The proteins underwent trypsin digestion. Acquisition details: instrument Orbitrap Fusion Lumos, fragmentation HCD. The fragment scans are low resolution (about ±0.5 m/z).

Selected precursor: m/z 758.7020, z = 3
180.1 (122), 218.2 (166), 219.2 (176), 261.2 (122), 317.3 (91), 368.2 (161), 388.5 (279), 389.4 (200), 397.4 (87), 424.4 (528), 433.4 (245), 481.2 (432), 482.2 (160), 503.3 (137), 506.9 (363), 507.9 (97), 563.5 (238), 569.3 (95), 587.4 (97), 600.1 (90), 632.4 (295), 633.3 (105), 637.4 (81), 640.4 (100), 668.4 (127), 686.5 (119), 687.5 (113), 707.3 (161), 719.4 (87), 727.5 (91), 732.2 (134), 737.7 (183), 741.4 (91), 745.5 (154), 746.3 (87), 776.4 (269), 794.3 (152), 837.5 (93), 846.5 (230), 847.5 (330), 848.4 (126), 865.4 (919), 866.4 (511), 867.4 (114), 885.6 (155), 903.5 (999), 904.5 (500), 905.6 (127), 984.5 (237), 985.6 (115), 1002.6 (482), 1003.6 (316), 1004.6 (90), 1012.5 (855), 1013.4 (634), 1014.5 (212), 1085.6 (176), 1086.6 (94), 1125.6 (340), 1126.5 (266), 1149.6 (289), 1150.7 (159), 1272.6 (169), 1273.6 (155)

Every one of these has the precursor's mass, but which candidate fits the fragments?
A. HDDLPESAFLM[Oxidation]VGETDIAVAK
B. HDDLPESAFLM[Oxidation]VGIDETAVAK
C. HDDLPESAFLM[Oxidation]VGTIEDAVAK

C fits best. b and y ions matched to peaks: 20 for A, 20 for B and 23 for C.

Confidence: 99%
Annotated peaks:
903.5  y9
865.4  b8
1012.5  b9
1013.4  b9 isotope
866.4  b8 isotope
904.5  y9 isotope
1002.6  y10
481.2  b4
506.9  b9(2+)
1125.6  b10
847.5  b8-18
1003.6  y10 isotope
632.4  y6
1149.6  y11
776.4  b7-18
1126.5  b10 isotope
433.4  b8(2+)
563.5  b10(2+)
846.5  y8
1272.6  b11
218.2  y2
368.2  b3
707.3  b6
482.2  b4 isotope
1150.7  y11 isotope
1273.6  b11 isotope
745.5  y7
794.3  b7
503.3  y5
848.4  b8-18 isotope
686.5  b12(2+)
633.3  y6 isotope
837.5  a8
317.3  y3
727.5  y7-18
746.3  y7 isotope